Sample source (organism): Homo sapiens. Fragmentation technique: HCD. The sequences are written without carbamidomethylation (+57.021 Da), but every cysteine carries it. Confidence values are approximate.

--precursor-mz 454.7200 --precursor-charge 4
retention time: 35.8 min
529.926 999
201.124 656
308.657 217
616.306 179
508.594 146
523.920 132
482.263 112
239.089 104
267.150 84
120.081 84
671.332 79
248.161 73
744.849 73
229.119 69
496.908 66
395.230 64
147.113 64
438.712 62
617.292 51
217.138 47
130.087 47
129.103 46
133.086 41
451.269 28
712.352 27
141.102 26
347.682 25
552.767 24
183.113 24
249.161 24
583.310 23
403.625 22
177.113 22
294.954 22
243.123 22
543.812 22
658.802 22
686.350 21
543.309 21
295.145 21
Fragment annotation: y1 at 147.113 | y2 at 248.161 | y3 at 395.230 | y4 at 482.263 | y5 at 583.310 | y6 at 712.352 | y11(2+) at 671.332 | y12(2+) at 744.849 | y12(3+) at 496.908 | y13(3+) at 529.926 | b2 at 229.119 | b9(2+) at 552.767 | b10(2+) at 617.292 | y1-H2O at 129.103 | y1-NH3 at 130.087 | b11-H2O(2+) at 658.802 | a2 at 201.124 | imm. F at 120.081
Plausible peptides: {"DIVM(ox)NHHLQETSFTK": "highly likely"}
Monoisotopic mass: 1814.8621 Da | Error: -6.2 ppm | Explained intensity: 66% | From protein: Translationally-controlled tumor protein (TPT1, P13693) | Protein positions: 71-85 | Order not fixed by the main ion series: D1-I2, N5-Q9